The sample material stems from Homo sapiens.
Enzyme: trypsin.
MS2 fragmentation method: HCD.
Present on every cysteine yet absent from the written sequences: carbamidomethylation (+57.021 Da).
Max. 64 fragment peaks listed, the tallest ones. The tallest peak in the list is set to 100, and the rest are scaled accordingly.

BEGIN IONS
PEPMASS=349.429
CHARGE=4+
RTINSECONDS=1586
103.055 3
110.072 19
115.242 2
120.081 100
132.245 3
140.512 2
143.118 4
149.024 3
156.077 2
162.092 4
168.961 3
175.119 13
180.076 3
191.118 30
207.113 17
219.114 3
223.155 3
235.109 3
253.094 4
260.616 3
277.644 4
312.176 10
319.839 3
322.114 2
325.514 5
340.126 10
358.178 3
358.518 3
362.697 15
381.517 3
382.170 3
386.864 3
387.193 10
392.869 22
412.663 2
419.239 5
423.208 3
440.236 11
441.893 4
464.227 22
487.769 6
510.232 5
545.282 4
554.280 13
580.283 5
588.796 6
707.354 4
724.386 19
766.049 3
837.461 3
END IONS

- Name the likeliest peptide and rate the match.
  AFSDHIGLNQHR (prob. 99%)

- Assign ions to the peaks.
  175.12  y1
312.18  y2
440.24  y3
554.28  y4
277.64  y4(2+)
724.39  y6
362.70  y6(2+)
419.24  y7(2+)
487.77  y8(2+)
325.51  y8(3+)
545.28  y9(2+)
588.80  y10(2+)
392.87  y10(3+)
441.89  y11(3+)
219.11  b2
423.21  y3-17
707.35  y6-17
580.28  y10-17(2+)
191.12  a2
207.11  FS-28 internal
235.11  FS internal
253.09  DH internal
322.11  SDH-18 internal
340.13  SDH internal
110.07  immonium H
120.08  immonium F

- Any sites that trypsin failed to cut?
  No site was missed.

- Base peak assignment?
  m/z 120.081 is assigned as immonium F, that is, the immonium ion of phenylalanine.

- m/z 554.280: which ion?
  The ion y4 gives the peak at m/z 554.280; it corresponds to the last 4 residues (NQHR), charge 1+.

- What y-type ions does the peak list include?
  y1, y2, y3, y4, y6, y7, y8, y9, y10 and y11.